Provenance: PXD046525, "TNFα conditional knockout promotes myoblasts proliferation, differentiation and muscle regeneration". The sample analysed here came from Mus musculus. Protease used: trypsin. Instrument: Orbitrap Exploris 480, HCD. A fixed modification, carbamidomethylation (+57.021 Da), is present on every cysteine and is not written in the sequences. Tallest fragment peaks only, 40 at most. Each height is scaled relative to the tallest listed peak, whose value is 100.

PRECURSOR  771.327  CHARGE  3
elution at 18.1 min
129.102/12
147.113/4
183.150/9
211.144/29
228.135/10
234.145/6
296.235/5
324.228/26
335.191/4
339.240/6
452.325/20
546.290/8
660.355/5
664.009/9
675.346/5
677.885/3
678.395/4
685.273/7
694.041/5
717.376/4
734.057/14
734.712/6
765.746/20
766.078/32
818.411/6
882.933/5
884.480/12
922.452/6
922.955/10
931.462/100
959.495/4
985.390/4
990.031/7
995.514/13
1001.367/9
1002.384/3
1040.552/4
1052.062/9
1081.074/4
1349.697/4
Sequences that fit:
- VQVTGHNMGCQVSDNPCGNTH [60%]
Precursor neutral mass: 2310.959 Da
Assignments:
685.273 → y6
1001.367 → y9
228.135 → b2